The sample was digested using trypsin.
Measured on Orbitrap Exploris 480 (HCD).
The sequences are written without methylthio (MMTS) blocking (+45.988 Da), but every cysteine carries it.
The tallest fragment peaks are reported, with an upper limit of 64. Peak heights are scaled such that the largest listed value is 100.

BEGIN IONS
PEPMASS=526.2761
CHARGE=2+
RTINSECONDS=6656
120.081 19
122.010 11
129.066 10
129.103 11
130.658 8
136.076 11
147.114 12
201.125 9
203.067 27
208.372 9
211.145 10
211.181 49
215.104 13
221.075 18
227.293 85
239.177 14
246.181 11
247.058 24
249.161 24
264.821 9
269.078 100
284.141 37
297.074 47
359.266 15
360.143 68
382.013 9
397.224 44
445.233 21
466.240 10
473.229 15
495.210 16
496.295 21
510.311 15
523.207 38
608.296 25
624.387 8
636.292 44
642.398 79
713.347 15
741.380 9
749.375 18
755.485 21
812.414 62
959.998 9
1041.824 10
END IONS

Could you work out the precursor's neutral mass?
Subtract 1.00728 from the m/z and multiply the result by 2: 1050.538 Da.

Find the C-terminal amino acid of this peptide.
It is lysine (K).

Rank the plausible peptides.
CFLPWLVK
ID confidence: secure

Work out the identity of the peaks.
269.078 -> a2 | 642.398 -> y5 | 297.074 -> b2 | 397.224 -> internal-LPW | 496.295 -> internal-PWLV | 755.485 -> y6 | 120.081 -> Imm-F | 359.266 -> y3 | 510.311 -> internal-LPWL | 147.114 -> y1 | 129.103 -> y1-H2O | 246.181 -> y2 | 122.010 -> a1

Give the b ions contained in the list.
b2.